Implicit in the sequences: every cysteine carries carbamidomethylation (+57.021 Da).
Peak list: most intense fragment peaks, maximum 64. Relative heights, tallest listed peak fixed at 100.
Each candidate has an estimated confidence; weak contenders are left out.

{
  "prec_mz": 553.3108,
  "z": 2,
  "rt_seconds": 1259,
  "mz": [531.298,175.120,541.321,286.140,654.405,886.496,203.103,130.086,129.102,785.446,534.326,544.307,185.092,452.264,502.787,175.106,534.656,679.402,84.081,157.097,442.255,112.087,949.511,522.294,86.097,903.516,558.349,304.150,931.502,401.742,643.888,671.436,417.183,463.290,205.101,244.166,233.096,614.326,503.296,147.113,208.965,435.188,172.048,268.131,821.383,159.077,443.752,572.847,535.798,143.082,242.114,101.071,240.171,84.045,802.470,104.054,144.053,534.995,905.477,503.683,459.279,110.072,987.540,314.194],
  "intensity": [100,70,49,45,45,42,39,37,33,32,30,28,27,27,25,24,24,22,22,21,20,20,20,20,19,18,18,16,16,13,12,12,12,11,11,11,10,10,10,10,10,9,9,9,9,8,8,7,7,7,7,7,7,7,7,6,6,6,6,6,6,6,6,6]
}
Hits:
1. TTTMIVQRR [99%]
Modified residues: none
Theoretical neutral mass: 1104.6074 Da
Error: -0.3 ppm
Matched intensity: 58%
Backbone bonds with an ion: 7 of 8
Observed mass: 1104.607 Da
Peak labels: imm. Q-NH3 at 84.045, imm. L/I at 86.097, imm. Q at 101.071, imm. M at 104.054, imm. R-NH3 at 112.087, a2 at 175.106, y1 at 175.120, b2-H2O at 185.092, b2 at 203.103, internal TM-CO at 205.101, internal TM at 233.096, b3-H2O at 286.140, b3 at 304.150, y2-NH3 at 314.194, y6²⁺ at 401.742, b4-H2O at 417.183, b4 at 435.188, y3-NH3 at 442.255, y7-NH3²⁺ at 443.752, y7²⁺ at 452.264, y3 at 459.279, y8²⁺ at 502.787, y4-NH3 at 541.321, parent-H2O²⁺ at 544.307, y4 at 558.349, y5-NH3 at 654.405, y5 at 671.436, y6-NH3 at 785.446, y6 at 802.470, y7-NH3 at 886.496, y7 at 903.516, b8 at 931.502, y8-NH3 at 987.540

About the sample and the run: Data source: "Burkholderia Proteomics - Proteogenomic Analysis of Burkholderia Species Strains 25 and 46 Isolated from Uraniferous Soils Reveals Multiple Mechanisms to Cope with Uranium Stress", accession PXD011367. Species sampled: Burkholderia sp. H5.7(2011). The proteins were cleaved with trypsin. Run on Q Exactive.